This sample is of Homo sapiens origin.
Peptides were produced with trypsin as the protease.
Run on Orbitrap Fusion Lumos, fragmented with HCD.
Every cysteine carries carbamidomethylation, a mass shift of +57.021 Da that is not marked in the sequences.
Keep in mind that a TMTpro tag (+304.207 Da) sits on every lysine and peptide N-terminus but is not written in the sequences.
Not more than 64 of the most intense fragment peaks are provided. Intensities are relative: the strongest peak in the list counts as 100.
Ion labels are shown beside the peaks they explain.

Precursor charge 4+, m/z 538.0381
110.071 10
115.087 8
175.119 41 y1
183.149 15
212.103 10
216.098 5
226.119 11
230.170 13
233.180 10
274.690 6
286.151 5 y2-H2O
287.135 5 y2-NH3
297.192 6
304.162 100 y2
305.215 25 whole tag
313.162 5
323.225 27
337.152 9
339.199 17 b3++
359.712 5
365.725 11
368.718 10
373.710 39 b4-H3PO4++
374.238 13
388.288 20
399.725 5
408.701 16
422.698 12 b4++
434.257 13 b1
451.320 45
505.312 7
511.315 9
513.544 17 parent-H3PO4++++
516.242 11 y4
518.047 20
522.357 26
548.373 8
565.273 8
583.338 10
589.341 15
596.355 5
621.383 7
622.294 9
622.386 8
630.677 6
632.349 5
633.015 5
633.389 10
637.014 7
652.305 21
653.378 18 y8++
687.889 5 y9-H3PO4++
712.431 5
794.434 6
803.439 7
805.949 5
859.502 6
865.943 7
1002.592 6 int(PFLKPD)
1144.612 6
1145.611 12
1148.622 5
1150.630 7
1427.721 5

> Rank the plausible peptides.
ESRS[Phospho]PFLKPDER, almost certain

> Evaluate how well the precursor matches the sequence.
Since the calculated m/z is 538.0379, the error works out to +0.3 ppm.

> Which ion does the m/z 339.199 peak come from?
That peak, m/z 339.199, is b3++: the first 3 residues (ESR), charge 2+.

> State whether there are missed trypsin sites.
n = 1; after R3.